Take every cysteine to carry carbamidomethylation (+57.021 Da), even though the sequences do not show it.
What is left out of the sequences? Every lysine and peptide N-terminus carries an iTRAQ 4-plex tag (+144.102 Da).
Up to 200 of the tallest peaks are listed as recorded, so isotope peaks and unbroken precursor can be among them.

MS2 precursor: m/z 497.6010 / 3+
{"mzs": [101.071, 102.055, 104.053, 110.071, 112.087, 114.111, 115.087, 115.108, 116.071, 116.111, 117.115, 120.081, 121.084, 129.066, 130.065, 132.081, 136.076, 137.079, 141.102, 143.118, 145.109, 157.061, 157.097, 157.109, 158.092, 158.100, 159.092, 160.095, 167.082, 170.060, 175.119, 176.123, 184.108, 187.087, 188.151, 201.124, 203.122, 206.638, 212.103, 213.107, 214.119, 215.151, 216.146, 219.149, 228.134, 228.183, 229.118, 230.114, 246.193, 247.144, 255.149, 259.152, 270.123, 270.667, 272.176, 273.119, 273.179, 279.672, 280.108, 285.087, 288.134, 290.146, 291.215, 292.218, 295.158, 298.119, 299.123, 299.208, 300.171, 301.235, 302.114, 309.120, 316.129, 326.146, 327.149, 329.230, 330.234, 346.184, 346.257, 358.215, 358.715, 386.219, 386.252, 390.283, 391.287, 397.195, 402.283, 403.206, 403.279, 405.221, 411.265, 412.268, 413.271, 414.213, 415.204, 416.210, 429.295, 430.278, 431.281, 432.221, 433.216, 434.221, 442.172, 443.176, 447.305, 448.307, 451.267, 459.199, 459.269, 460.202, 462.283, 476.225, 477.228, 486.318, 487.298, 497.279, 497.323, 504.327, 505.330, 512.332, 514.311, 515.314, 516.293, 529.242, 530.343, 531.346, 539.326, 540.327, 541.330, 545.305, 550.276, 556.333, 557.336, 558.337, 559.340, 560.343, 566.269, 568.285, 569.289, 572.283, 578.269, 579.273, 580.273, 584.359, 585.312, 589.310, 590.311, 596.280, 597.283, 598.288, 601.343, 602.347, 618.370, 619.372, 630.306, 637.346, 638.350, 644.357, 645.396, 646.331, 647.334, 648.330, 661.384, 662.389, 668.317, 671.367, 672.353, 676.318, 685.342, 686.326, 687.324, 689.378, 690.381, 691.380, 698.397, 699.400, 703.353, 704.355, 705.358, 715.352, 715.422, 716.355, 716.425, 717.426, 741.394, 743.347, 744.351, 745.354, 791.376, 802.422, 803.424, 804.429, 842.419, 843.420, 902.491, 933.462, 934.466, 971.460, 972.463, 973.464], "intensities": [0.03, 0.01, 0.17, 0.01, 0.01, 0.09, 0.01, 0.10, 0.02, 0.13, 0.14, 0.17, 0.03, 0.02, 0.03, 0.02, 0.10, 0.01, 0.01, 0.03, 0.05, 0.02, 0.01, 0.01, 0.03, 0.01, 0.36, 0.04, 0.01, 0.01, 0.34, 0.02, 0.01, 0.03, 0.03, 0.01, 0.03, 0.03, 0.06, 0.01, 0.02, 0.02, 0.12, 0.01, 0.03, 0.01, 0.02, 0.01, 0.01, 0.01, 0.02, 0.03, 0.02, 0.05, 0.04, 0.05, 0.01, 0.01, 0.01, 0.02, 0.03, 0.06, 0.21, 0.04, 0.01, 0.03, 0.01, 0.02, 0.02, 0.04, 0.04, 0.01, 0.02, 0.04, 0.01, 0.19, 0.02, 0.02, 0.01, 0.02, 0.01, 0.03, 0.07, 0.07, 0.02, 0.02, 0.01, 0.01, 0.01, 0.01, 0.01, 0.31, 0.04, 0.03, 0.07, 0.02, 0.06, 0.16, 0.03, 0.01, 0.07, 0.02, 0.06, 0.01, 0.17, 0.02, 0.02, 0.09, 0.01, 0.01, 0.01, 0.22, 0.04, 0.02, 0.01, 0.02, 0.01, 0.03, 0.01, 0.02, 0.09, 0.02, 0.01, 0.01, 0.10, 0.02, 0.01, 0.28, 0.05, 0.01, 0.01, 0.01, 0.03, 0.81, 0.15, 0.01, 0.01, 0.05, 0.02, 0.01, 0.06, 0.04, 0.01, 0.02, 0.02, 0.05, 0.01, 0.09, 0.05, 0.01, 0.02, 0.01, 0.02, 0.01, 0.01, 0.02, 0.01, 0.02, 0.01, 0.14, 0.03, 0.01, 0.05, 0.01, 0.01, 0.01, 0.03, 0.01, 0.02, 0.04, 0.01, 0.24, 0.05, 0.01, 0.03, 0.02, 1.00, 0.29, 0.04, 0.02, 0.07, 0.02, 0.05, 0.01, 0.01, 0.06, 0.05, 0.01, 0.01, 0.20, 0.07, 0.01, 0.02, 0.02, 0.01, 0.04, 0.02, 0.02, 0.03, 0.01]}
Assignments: 175.12 (y1 +R) | 290.15 (y2 +D) | 476.23 (y3 +W) | 589.31 (y4 +L) | 295.16 (y4^2) | 646.33 (y5 +G) | 703.35 (y6 +G) | 802.42 (y7 +V) | 933.46 (y8 +M) | 216.15 (b1 +A) | 329.23 (b2 +I) | 430.28 (b3 +T) | 558.34 (b4 +Q) | 689.38 (b5 +M) | 902.49 (b8 +VGG) | 157.11 (y1-18) | 158.09 (y1-17) | 273.12 (y2-17) | 459.20 (y3-17) | 572.28 (y4-17) | 685.34 (y6-18) | 686.33 (y6-17) | 412.27 (b3-18) | 540.33 (b4-18) | 671.37 (b5-18) | 672.35 (b5-17) | 188.15 (a1) | 301.24 (a2) | 402.28 (a3) | 530.34 (a4) | 661.38 (a5) | 157.10 (int. VG) | 212.10 (int. TQ-18) | 214.12 (int. VGG) | 228.13 (int. GGL) | 230.11 (int. TQ) | 272.18 (int. LW-28) | 300.17 (int. LW) | 302.11 (int. WD) | 414.21 (int. GGLW) | 101.07 (immonium Q) | 104.05 (immonium M) | 112.09 (immonium R-17) | 159.09 (immonium W) | 145.11 (tag ion) | 114.11 (tag reporter) | 115.11 (tag reporter) | 116.11 (tag reporter) | 117.12 (tag reporter) | 160.10 (immonium W 13C) | 176.12 (y1 13C) | 213.11 (int. TQ-18 13C) | 273.18 (int. LW-28 13C) | 330.23 (b2 13C) | 413.27 (b3-18 13C) | 431.28 (b3 13C) | 460.20 (y3-17 13C) | 477.23 (y3 13C) | 531.35 (a4 13C) | 541.33 (b4-18 13C) | 559.34 (b4 13C) | 560.34 (b4 13C2) | 590.31 (y4 13C) | 647.33 (y5 13C) | 662.39 (a5 13C) | 687.32 (y6-17 13C) | 690.38 (b5 13C) | 691.38 (b5 13C2) | 704.36 (y6 13C) | 705.36 (y6 13C2) | 803.42 (y7 13C) | 804.43 (y7 13C2) | 934.47 (y8 13C)
Putative peptide: AITQMVGGLWDR - secure, 99%
PTMs: only the fixed ones | Theoretical neutral mass: 1489.7833 Da | Backbone bonds with an ion: 11 of 11 | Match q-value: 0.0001 | From protein: Protein SPMIP7 (Spmip7, Q5NC83) | Residues: 289-300 | Observed mass: 1489.781 Da | Residues the ladder does not order: none

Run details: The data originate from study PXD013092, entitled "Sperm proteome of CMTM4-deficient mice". The origin of the sample is Mus musculus. Sample conditions: material: sperm; itraq mix: Cmtm4 knockout and wild type. The proteins were cleaved with trypsin. Instrument: Q Exactive.